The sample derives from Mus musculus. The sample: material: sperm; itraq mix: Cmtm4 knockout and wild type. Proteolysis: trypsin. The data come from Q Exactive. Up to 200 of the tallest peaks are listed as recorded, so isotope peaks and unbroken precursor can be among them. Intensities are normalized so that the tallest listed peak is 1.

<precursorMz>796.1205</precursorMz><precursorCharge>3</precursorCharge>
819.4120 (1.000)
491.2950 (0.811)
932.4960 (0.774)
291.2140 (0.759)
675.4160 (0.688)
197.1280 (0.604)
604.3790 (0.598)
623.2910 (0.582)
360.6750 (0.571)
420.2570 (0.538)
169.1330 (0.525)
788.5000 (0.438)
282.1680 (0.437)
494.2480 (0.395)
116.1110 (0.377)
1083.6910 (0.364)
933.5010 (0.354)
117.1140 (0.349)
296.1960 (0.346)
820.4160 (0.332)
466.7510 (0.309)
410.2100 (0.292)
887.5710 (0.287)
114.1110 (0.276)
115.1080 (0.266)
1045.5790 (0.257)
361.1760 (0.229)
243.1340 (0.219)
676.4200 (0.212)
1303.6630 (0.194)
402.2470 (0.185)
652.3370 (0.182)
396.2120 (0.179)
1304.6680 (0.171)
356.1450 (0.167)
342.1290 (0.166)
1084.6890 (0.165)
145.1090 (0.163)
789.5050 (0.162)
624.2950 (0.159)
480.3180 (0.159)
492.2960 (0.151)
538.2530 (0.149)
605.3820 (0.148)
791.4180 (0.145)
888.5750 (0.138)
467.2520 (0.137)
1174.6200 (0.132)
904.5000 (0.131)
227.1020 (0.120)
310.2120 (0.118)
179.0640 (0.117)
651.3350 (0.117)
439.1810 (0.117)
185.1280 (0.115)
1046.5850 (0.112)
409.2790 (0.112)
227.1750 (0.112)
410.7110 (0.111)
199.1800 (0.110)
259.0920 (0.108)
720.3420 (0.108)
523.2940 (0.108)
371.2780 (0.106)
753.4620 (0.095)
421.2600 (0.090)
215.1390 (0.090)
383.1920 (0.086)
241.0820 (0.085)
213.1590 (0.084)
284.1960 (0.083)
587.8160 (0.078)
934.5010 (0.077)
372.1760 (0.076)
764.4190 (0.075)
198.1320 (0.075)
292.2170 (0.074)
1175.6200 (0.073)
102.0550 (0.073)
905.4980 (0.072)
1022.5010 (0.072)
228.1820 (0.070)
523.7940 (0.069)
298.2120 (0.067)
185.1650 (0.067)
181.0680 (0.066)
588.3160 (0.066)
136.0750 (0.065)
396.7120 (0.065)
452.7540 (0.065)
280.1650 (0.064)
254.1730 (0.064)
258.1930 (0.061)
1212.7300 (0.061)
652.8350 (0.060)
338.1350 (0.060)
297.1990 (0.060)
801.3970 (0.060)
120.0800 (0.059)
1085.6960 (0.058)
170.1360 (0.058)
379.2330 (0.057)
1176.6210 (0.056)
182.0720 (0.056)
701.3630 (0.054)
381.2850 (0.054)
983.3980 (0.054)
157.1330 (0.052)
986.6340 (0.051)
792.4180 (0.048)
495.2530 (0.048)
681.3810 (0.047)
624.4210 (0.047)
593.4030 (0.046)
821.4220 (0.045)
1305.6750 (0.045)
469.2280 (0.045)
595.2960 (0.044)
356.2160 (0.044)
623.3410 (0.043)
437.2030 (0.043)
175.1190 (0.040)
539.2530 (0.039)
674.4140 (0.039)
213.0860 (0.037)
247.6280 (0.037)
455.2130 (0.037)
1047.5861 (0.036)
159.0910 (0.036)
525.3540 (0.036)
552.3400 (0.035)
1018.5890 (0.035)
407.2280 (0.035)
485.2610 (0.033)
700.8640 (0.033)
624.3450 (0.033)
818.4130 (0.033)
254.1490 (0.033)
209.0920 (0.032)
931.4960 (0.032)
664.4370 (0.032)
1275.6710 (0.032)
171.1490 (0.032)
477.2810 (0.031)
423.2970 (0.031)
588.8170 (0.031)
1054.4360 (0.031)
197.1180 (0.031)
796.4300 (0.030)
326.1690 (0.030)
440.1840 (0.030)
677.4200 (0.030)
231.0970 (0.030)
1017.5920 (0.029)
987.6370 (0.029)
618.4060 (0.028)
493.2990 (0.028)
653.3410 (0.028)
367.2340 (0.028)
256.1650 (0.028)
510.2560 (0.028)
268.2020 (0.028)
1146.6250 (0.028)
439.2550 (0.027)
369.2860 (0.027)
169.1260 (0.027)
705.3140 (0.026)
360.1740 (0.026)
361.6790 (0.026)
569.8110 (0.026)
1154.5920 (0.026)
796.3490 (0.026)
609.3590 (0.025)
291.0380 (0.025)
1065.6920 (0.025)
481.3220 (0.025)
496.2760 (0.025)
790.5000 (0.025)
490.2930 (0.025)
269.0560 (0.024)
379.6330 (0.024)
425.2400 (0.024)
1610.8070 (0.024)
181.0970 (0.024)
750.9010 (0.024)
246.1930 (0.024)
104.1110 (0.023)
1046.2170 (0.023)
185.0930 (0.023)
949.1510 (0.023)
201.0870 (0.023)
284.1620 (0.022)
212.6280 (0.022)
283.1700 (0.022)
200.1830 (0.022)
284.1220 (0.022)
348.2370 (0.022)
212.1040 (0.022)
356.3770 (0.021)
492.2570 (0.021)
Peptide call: [+144.1021]-HPDEPVLLEEPVVLALAEK[+144.1021]
Match confidence: 0.99
Modified residues: an iTRAQ 4-plex tag on the N-terminus and an iTRAQ 4-plex tag on K19
Chemical formula: C104[13C]6H180N24[15N]2O32
Calculated mass: 2385.3399 Da
Intensity explained: 88%
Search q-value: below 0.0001
Source protein: Aldo-keto reductase family 1 member A1 (Akr1a1, Q9JII6)
Location: 222-240
Protein's organism: Mus musculus
Measured neutral mass: 2385.340 Da
Identified fragments: 102.0550 is Imm-E, 114.1110 is reporter ion, 115.1080 is reporter ion, 116.1110 is reporter ion, 117.1140 is reporter ion, 145.1090 is tag ion, 157.1330 is LA-CO internal, 169.1330 is PV-CO internal, 170.1360 is PV-CO internal M+1, 185.0930 is PD-CO internal, 185.1280 is LA internal, 185.1650 is VL-CO internal, 197.1280 is PV internal, 198.1320 is PV internal M+1, 199.1800 is LL-CO internal, 200.1830 is LL-CO internal M+1, 201.0870 is AE internal, 209.0920 is EP-H2O internal, 213.0860 is PD internal, 213.1590 is VL internal, 215.1390 is LE-CO internal, 227.1020 is EP internal, 227.1750 is LL internal, 231.0970 is EE-CO internal, 241.0820 is EE-H2O internal, 243.1340 is LE internal, 247.6280 is b3^2+, 254.1730 is a1, 256.1650 is ALA internal, 259.0920 is EE internal, 282.1680 is b1, 283.1700 is b1 M+1, 284.1960 is VLA internal, 291.2140 is y1, 292.2170 is y1 M+1, 296.1960 is PVV internal, 297.1990 is PVV internal M+1, 298.2120 is LAL internal, 310.2120 is PVL internal, 326.1690 is EPV internal, 338.1350 is EEP-H2O internal, 342.1290 is PDE internal, 356.1450 is EEP internal, 356.2160 is LLE internal, 360.6750 is b5^2+, 361.1760 is b5^2+ M+1, 361.6790 is b5^2+ M+2, 372.1760 is LEE internal, 402.2470 is y2-H2O, 409.2790 is PVVL internal, 410.2100 is b6^2+, 410.7110 is b6^2+ M+1, 420.2570 is y2, 421.2600 is y2 M+1, 423.2970 is PVLL internal, 425.2400 is EPVV internal, 439.1810 is PDEP internal, 439.2550 is EPVL internal, 440.1840 is PDEP internal M+1, 455.2130 is EEPV internal, 466.7510 is b7^2+, 467.2520 is b7^2+ M+1, 469.2280 is LEEP internal, 480.3180 is PVVLA internal, 481.3220 is PVVLA internal M+1, 485.2610 is LLEE internal, 491.2950 is y3, 492.2960 is y3 M+1, 493.2990 is y3 M+2, 494.2480 is b3, 495.2530 is b3 M+1, 523.2940 is b8^2+, 523.7940 is b8^2+ M+1, 538.2530 is PDEPV internal, 539.2530 is PDEPV internal M+1, 552.3400 is PVLLE internal, 587.8160 is b9^2+, 588.3160 is b9^2+ M+1, 588.8170 is b9^2+ M+2, 593.4030 is PVVLAL internal, 595.2960 is a4, 604.3790 is y4, 605.3820 is y4 M+1, 623.2910 is b4, 624.2950 is b4 M+1, 651.3350 is PDEPVL internal, 652.3370 is b10^2+, 652.8350 is b10^2+ M+1, 653.3410 is b10^2+ M+2, 675.4160 is y5, 676.4200 is y5 M+1, 677.4200 is y5 M+2, 681.3810 is PVLLEE internal, 700.8640 is b11^2+, 701.3630 is b11^2+ M+1, 720.3420 is b5, 788.5000 is y6, 789.5050 is y6 M+1, 791.4180 is a6, 792.4180 is a6 M+1, 801.3970 is b6-H2O, 819.4120 is b6, 820.4160 is b6 M+1, 821.4220 is b6 M+2, 887.5710 is y7, 888.5750 is y7 M+1, 904.5000 is a7, 905.4980 is a7 M+1, 932.4960 is b7, 933.5010 is b7 M+1, 934.5010 is b7 M+2, 986.6340 is y8, 987.6370 is y8 M+1, 1017.5920 is a8, 1018.5890 is a8 M+1, 1045.5790 is b8, 1046.5850 is b8 M+1, 1047.5861 is b8 M+2, 1083.6910 is y9, 1084.6890 is y9 M+1, 1085.6960 is y9 M+2, 1146.6250 is a9, 1174.6200 is b9, 1175.6200 is b9 M+1, 1176.6210 is b9 M+2, 1212.7300 is y10, 1275.6710 is a10, 1303.6630 is b10, 1304.6680 is b10 M+1, 1305.6750 is b10 M+2